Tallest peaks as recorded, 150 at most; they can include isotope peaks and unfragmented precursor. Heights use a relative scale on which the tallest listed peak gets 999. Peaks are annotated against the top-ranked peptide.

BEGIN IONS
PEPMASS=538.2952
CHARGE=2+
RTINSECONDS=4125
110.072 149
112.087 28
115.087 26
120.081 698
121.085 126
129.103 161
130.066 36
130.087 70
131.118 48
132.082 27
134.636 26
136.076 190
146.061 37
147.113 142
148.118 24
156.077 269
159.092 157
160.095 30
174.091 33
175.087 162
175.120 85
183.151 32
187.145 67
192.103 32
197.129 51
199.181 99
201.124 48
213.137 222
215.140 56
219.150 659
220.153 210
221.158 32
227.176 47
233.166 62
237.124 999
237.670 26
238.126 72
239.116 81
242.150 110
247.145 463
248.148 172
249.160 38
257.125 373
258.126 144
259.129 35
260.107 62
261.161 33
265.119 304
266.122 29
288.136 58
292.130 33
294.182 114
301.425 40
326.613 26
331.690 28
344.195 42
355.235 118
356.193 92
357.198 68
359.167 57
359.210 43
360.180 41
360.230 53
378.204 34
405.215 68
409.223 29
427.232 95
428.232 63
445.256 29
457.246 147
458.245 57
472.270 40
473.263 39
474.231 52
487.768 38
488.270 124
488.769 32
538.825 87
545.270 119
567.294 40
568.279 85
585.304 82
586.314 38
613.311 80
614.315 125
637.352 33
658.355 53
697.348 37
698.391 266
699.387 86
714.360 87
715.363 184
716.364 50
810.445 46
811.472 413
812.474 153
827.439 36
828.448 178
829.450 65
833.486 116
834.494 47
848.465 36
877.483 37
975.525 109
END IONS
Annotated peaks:
m/z 147.113: y_1
m/z 294.182: y_2
m/z 457.246: y_3
m/z 585.304: y_4
m/z 698.391: y_5
m/z 811.472: y_6
m/z 487.768: y_7 2+
m/z 265.119: b_2
m/z 378.204: b_3
m/z 129.103: y_1-H2O
m/z 130.087: y_1-NH3
m/z 567.294: y_4-H2O
m/z 568.279: y_4-NH3
m/z 237.124: a_2
m/z 355.235: ILQ internal
m/z 405.215: LQY internal
m/z 120.081: F immonium
m/z 136.076: Y immonium
m/z 121.085: F immonium isotope
m/z 148.118: y_1 isotope
m/z 238.126: a_2 isotope
m/z 266.122: b_2 isotope
m/z 458.245: y_3 isotope
m/z 812.474: y_6 isotope
Peptide candidates: {"TYILQYFK": "99%"}
Mods: none
Calculated monoisotopic mass: 1074.5750 Da
Share of listed intensity explained: 39%
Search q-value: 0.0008
Protein match: Aminopeptidase (erap2, B1H1J0)
Location: 698-705
Protein's organism: Danio rerio
Order not shown by the fragments: none

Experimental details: Biological source: Danio rerio. Digested with trypsin. How were the spectra acquired? On Q Exactive HF, using HCD.